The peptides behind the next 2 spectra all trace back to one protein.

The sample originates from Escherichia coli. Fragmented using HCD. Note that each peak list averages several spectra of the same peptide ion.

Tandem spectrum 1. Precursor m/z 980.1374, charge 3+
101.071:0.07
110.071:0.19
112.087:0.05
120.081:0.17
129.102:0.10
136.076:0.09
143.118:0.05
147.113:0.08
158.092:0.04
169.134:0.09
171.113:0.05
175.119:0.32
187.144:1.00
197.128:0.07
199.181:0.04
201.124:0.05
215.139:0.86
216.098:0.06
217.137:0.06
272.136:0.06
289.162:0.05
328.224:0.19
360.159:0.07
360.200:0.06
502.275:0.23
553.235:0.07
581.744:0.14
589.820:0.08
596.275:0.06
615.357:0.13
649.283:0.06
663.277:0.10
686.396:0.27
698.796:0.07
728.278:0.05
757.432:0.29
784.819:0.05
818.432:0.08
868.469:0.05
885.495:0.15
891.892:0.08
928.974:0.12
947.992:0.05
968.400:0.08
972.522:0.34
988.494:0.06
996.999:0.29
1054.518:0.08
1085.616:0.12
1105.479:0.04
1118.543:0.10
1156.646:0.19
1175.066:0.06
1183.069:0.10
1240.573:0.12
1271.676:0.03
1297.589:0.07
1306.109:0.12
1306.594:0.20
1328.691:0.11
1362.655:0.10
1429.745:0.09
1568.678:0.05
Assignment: TLLMDEQDHGYALTGDALSQAAIAAANR and a sodium ion in place of a proton (+21.982 Da), position not fixed by the fragments [0.99]
Assigned peaks:
mz,ion
101.071,immonium Q
110.071,immonium H
112.087,immonium R-NH3
136.076,immonium Y
158.092,y1-NH3
175.119,y1
187.144,a2
197.128,b2-H2O
201.124,int. LS
215.139,b2
216.098,int. SQ
272.136,y2-NH3
289.162,y2
328.224,b3
360.159,int. LMD
360.200,y3
502.275,y5
553.235,b9²⁺
581.744,b10²⁺
615.357,y6
663.277,b11²⁺
686.396,y7
698.796,b12²⁺
757.432,y8
868.469,y9-NH3
885.495,y9
891.892,b16²⁺
968.400,b8
972.522,y10
1054.518,y21²⁺
1085.616,y11
1105.479,b9
1118.543,y22²⁺
1156.646,y12
1183.069,y23²⁺
1240.573,y24²⁺
1271.676,y13
1297.589,y25-NH3²⁺
1306.109,y25²⁺
1306.594,y25²⁺+i
1328.691,y14
1362.655,y26²⁺
1429.745,y15

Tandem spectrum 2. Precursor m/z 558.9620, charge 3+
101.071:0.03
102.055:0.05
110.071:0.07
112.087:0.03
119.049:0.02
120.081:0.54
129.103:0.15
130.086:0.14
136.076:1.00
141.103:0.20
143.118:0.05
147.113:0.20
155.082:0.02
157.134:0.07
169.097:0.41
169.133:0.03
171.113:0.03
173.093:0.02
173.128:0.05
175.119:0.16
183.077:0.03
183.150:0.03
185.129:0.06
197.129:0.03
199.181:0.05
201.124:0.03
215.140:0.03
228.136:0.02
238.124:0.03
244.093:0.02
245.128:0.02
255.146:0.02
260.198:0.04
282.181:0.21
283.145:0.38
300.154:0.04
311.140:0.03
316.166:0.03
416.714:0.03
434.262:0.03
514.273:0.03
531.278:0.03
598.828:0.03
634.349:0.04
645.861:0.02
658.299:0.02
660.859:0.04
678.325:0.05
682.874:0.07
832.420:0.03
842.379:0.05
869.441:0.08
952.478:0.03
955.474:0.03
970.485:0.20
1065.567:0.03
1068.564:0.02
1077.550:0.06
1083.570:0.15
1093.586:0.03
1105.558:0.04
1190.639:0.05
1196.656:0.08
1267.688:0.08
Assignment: YFPALLTGEQVSSLK and a sodium ion in place of a proton (+21.982 Da), position not fixed by the fragments [0.99]
Assigned peaks:
mz,ion
101.071,immonium Q
120.081,immonium F
129.103,y1-H2O
130.086,y1-NH3
136.076,immonium Y
141.103,int. PA-CO
147.113,y1
157.134,int. AL-CO
169.097,int. PA
173.128,int. SL-CO
185.129,int. AL
197.129,int. LT-H2O
201.124,int. SL
215.140,int. LT
228.136,int. QV
245.128,int. FP
260.198,y2
282.181,int. PAL
283.145,a2
311.140,b2
316.166,int. FPA
434.262,y4
598.828,y11²⁺
634.349,y12²⁺
682.874,y13²⁺
869.441,y8
952.478,y9-H2O
970.485,y9
1065.567,y10-H2O
1083.570,y10
1196.656,y11
1267.688,y12

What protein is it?
Cytidine deaminase (cdd, P0ABF6).

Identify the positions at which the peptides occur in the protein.
YFPALLTGEQVSSLK (28-42), TLLMDEQDHGYALTGDALSQAAIAAANR (174-201).

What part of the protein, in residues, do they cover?
43/294 residues (15%).